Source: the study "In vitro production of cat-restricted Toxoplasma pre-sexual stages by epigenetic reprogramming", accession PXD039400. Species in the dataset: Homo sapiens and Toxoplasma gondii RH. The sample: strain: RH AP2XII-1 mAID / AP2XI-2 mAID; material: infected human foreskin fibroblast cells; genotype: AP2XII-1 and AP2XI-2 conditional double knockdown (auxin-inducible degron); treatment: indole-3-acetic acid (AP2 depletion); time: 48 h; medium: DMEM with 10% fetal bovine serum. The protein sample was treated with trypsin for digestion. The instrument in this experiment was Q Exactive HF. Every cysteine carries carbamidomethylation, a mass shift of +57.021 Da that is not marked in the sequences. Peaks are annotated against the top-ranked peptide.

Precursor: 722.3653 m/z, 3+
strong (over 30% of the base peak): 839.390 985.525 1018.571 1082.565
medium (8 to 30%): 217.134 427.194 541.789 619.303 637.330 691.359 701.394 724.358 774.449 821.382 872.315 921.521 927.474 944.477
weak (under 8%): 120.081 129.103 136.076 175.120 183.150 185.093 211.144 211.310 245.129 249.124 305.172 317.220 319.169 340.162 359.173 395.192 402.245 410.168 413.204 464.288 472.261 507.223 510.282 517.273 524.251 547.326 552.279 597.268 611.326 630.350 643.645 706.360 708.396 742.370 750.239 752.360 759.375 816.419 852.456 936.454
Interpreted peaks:
- imm. F, 120.08
- y1-H2O+, 129.10
- internal-PL-CO, 183.15
- b2+, 185.09
- internal-PL, 211.14
- internal-PF-CO, 217.13
- internal-PF, 245.13
- y3+, 317.22
- internal-PAGN, 340.16
- internal-PFN, 359.17
- b5-NH3+, 410.17
- internal-PLSD, 413.20
- b5+, 427.19
- y4+, 464.29
- b6-NH3+, 507.22
- b6+, 524.25
- y9++, 541.79
- y5-CH4SO+, 547.33
- y5+, 611.33
- b7+, 637.33
- b8-H2O+, 706.36
- b8+, 724.36
- y7-CH4SO+, 774.45
- b9-H2O+, 821.38
- b9+, 839.39
- y8-CH4SO+, 921.52
- b10+, 936.45
- y8+, 985.53
- y9-CH4SO+, 1018.57
- y9+, 1082.57
Best match: SPAGNPLSDPFPFNLM[Oxidation]FGLK (prob. 90%); or PSAGNPLSDPFPFNLM[Oxidation]FGLK (prob. 5%)
These differ by one swap of neighbours.
Modifications: oxidation on M16
Formula: C101H149N23O28S
Calculated monoisotopic mass: 2164.0663 Da
Error: +3.6 ppm
Bond coverage: 12 of 19
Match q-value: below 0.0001
Protein: glycine--tRNA ligase (BN1205_077460, B9QBW5)
Protein positions: 281-300
Measured neutral mass: 2164.074 Da